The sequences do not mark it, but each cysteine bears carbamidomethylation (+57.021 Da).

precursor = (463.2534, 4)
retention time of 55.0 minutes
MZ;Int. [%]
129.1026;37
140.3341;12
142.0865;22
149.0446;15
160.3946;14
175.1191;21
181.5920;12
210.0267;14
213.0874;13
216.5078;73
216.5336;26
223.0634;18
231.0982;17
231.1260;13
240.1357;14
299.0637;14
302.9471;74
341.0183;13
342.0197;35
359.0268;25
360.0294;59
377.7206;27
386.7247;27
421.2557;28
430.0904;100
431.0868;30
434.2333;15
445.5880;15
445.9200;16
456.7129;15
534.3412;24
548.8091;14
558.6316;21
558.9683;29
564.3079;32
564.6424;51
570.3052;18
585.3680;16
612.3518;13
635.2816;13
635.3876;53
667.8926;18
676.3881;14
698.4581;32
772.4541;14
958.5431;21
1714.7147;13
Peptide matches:
1. [+42.0106]-VEEVQKHSVHTLVFR [confident, 98%]
Modified residues: acetylation on the N-terminus
Chemical formula: C83H132N24O24
Precursor mass error: -0.1 ppm
Intensity explained: 23%
Cleavages seen: 9 of 14
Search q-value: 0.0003
From protein: Pleiotropic regulator 1 (PLRG1, O43660)
Marked peaks:
142.09: b1
175.12: y1
377.72: y6-H2O^2
386.72: y6^2
421.26: y3
534.34: y4
570.31: y14^3
612.35: y10^2
635.39: y5
676.39: y11^2
772.45: y6
958.54: y8

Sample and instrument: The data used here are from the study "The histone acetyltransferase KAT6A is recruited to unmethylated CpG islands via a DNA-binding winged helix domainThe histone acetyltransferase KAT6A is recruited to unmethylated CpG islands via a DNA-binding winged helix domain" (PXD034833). The sample was prepared from Homo sapiens. The sample: strain: HEK293; material: cells; extract: FLAG immunoprecipitation. Protein cleavage by trypsin. Fragment spectra were generated by HCD and measured on Q Exactive HF.